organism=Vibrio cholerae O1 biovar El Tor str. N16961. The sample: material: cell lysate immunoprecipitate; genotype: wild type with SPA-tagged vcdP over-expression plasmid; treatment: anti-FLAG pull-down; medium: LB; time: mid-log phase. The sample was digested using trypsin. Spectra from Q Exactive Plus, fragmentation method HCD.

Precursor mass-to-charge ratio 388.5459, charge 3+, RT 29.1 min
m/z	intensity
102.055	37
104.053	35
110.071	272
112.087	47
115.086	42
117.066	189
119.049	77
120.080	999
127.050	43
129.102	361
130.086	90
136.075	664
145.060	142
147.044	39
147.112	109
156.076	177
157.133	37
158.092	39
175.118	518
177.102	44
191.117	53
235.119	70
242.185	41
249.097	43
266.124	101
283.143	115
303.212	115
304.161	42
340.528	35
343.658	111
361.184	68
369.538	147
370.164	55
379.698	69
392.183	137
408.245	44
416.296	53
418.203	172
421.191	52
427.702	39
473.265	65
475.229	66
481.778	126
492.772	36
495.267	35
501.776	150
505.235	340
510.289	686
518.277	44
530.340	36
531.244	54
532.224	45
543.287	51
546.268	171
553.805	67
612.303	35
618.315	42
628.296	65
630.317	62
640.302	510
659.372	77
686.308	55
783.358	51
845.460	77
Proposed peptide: GSGFRENLKR
Estimated probability: 0.99
Modifications: none; Share of listed intensity explained: 42%; Protein: HTH-type transcriptional regulator HexR (VC_1148, Q9KSV8); Protein positions: 259-268; Taxon: Vibrio cholerae; Neutral mass: 1162.616 Da; Residues whose order the peaks leave open: R5-E6
Annotation:
y1 175.12
y2 303.21
y3 416.30
y4 530.34
y6(2+) 408.25
y7(2+) 481.78
y8(2+) 510.29
y8(3+) 340.53
y9(2+) 553.81
y9(3+) 369.54
b2 145.06
y1-17 158.09
y7-17(2+) 473.27
y8-17(2+) 501.78
b2-18 127.05
a2 117.07
immonium E 102.06
immonium R-17 112.09
immonium F 120.08